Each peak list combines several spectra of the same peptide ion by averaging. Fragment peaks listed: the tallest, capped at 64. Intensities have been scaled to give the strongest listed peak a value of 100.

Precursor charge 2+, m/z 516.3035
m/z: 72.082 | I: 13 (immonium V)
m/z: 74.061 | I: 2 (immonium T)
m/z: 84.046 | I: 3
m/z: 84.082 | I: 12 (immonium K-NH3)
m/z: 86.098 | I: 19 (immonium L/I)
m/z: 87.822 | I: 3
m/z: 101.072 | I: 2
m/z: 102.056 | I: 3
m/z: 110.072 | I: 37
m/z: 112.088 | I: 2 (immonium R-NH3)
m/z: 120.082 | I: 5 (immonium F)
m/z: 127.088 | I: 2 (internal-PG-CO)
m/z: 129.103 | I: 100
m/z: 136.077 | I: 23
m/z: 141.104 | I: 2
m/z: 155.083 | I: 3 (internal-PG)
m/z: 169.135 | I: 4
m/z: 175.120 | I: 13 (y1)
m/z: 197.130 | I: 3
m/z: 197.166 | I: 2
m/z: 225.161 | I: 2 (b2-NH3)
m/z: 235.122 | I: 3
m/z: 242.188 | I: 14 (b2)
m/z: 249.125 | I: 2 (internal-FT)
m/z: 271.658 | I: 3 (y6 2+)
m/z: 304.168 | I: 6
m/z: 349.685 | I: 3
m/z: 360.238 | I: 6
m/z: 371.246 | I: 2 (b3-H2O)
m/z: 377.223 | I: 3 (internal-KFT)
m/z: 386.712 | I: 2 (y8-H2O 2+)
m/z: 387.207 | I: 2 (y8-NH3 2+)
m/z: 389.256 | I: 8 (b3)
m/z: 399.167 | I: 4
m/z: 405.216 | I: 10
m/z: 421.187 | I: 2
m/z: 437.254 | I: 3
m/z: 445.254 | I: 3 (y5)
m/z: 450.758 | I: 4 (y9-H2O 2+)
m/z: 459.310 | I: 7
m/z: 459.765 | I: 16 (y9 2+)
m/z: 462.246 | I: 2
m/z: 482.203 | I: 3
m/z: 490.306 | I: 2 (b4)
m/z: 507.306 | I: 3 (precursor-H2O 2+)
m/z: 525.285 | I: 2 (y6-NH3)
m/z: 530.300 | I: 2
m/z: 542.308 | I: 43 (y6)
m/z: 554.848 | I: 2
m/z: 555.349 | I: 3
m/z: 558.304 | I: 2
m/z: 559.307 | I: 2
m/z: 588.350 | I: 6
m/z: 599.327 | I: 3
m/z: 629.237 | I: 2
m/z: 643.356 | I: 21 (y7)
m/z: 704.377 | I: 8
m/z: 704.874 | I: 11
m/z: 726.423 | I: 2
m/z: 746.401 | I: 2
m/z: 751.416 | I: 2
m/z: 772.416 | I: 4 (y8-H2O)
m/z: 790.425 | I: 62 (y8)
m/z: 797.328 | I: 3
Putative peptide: IKFTPGGVGR - secure
Calculated mass: 1030.5924 Da; Bond coverage: 6 of 9; Taxon: Escherichia coli; Residues whose order the peaks leave open: G6-G9

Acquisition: The biological source of the sample is Escherichia coli. Frag. method: HCD.